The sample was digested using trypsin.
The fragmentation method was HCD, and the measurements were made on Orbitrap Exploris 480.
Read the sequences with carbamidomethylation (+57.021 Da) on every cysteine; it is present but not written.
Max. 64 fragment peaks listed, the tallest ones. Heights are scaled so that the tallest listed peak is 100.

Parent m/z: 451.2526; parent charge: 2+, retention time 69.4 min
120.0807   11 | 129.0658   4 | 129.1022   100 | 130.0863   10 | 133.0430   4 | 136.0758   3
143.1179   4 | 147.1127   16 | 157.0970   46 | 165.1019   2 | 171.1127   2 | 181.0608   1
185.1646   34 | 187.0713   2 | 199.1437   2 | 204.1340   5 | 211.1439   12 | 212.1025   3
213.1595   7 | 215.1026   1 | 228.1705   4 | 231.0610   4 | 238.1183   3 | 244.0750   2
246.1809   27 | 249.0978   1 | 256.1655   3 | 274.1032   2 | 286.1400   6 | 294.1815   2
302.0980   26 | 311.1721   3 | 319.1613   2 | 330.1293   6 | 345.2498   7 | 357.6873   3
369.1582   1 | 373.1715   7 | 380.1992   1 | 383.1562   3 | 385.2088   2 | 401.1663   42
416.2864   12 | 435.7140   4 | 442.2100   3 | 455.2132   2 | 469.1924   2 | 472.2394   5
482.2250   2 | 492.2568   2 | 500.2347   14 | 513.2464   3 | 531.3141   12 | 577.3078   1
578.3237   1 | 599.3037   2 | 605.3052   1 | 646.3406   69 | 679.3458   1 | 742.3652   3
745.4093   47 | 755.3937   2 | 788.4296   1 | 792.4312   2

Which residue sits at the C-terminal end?
K = lysine.

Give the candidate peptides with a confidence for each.
[Carbamyl]-LVDDAVVK [0.90]

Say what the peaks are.
- 129.1022: a1
- 130.0863: y1-NH3
- 143.1179: internal-AV-CO
- 147.1127: y1
- 157.0970: b1
- 171.1127: internal-AV
- 187.0713: internal-DA
- 199.1437: internal-VV
- 215.1026: internal-VD
- 228.1705: a2
- 231.0610: internal-DD
- 246.1809: y2
- 256.1655: b2
- 286.1400: internal-DAV
- 302.0980: internal-DDA
- 330.1293: internal-VDD
- 345.2498: y3
- 385.2088: internal-DAVV
- 401.1663: internal-VDDA
- 416.2864: y4
- 531.3141: y5
- 646.3406: y6
- 745.4093: y7
- 755.3937: b7